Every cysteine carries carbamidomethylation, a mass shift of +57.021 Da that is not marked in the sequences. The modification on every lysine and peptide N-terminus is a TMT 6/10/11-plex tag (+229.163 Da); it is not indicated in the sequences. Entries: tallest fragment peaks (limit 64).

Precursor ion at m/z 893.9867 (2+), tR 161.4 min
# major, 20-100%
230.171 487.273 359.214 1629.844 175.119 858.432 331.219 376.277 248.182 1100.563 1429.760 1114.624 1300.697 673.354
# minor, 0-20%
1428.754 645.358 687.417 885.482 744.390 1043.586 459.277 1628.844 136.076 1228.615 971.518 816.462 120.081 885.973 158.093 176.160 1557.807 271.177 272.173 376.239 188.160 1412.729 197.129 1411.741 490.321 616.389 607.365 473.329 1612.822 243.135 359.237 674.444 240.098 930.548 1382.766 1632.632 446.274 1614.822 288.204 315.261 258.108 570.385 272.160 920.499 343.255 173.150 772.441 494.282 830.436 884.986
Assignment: EQWANLEQLSAIR
Probability correct: 99%
Modified residues: only the fixed ones
Chemical formula: C76[13C]4H128N21[15N]O24
Mass error: +0.7 ppm
Share of listed intensity explained: 65%
Source protein: Spectrin beta chain, non-erythrocytic 1 (SPTBN1, Q01082)
Protein positions: 724-736
Species: Homo sapiens
Fragment assignments:
175.119,y1
288.204,y2
359.237,y3
446.274,y4
687.417,y6
816.462,y7
1043.586,y9
1114.624,y10
1300.697,y11
359.214,b1
487.273,b2
673.354,b3
744.390,b4
858.432,b5
971.518,b6
1100.563,b7
1228.615,b8
158.093,y1-NH3
271.177,y2-NH3
1411.741,y12-NH3
331.219,a1
459.277,a2
645.358,a3
830.436,a5
884.986,parent-H2O++
885.482,parent-NH3++
240.098,internal-EQ-H2O
243.135,internal-LE
258.108,internal-EQ
272.160,internal-LSA
230.171,tag ion

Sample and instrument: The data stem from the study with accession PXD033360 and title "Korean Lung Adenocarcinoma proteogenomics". The sample was obtained from Homo sapiens. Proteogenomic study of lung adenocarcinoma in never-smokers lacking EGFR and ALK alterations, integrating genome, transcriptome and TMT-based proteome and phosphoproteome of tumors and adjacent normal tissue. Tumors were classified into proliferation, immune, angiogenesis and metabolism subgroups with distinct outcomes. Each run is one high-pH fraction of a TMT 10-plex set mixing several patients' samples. Proteins were cut into peptides with trypsin. MS/MS on Q Exactive, fragmentation by HCD.